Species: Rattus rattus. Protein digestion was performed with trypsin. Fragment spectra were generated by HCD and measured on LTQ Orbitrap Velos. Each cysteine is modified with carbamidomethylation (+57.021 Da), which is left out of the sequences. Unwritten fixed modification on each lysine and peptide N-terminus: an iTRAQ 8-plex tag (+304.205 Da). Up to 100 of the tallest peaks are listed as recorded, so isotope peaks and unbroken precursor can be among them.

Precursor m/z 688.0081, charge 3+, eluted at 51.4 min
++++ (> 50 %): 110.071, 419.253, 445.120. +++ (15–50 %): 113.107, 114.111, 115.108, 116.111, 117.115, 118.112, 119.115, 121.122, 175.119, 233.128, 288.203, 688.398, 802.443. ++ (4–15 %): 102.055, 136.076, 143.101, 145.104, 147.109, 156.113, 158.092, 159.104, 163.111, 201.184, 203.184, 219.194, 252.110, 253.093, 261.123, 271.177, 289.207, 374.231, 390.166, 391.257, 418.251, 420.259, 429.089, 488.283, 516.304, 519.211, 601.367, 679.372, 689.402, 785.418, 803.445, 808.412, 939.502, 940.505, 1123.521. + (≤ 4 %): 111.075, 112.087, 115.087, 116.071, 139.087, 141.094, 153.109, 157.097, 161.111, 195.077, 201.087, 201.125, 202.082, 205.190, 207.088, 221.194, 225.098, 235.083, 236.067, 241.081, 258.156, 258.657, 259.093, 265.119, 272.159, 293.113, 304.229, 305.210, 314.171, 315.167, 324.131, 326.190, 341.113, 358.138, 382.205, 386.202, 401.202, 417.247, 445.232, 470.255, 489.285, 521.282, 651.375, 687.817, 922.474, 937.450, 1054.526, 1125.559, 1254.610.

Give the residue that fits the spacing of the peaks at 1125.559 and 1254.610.
The gap comes to 129.051. The residue that fits is glutamate (E), residue mass 129.043.

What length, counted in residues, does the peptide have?
A total of 15 residues.

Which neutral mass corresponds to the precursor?
Neutral mass = 3 × (m/z − 1.00728) = 2061.002 Da.

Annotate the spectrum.
175.119 -> y(1) +R | 288.203 -> y(2) +I | 417.247 -> y(3) +E | 488.283 -> y(4) +A | 601.367 -> y(5) +L | 802.443 -> y(7) +NS | 939.502 -> y(8) +H | 470.255 -> y(8)++ | 1054.526 -> y(9) +D | 1125.559 -> y(10) +A | 1254.610 -> y(11) +E | 419.253 -> b(1) +N | 516.304 -> b(2) +P | 679.372 -> b(3) +Y | 808.412 -> b(4) +E | 937.450 -> b(5) +E | 1123.521 -> b(7) +AD | 158.092 -> y(1)-NH3 | 271.177 -> y(2)-NH3 | 785.418 -> y(7)-NH3 | 922.474 -> y(8)-NH3 | 391.257 -> a(1) | 651.375 -> a(3) | 201.087 -> int(EA) | 201.125 -> int(SL) | 202.082 -> int(NS) | 225.098 -> int(DH-CO) | 233.128 -> int(PY-CO) | 241.081 -> int(EE-H2O) | 252.110 -> int(HN) | 253.093 -> int(DH) | 259.093 -> int(EE) | 261.123 -> int(PY) | 265.119 -> int(YE-CO) | 272.159 -> int(SLA) | 293.113 -> int(YE) | 314.171 -> int(LAE) | 315.167 -> int(NSL) | 324.131 -> int(ADH) | 386.202 -> int(NSLA) | 390.166 -> int(PYE) | 401.202 -> int(SLAE) | 519.211 -> int(PYEE) | 102.055 -> immonium E | 110.071 -> immonium H | 112.087 -> immonium R-NH3 | 136.076 -> immonium Y | 305.210 -> tag ion | 113.107 -> tag reporter | 114.111 -> tag reporter | 115.108 -> tag reporter | 116.111 -> tag reporter | 117.115 -> tag reporter | 118.112 -> tag reporter | 119.115 -> tag reporter | 121.122 -> tag reporter | 111.075 -> immonium H isotope | 289.207 -> y(2) isotope | 420.259 -> b(1) isotope | 489.285 -> y(4) isotope | 803.445 -> y(7) isotope | 940.505 -> y(8) isotope

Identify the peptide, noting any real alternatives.
NPYEEADHNSLAEIR [99%]

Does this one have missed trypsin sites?
No missed sites.

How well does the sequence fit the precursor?
Against the calculated m/z of 688.0096, the error is -2.2 ppm.

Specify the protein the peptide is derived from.
Alpha-1,6-mannosylglycoprotein 6-beta-N-acetylglucosaminyltransferase A (Mgat5, Q08834, Rattus norvegicus), residues 204 to 218.

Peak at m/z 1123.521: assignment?
The m/z 1123.521 peak is b(7), meaning the first 7 residues (NPYEEAD), charge 1+.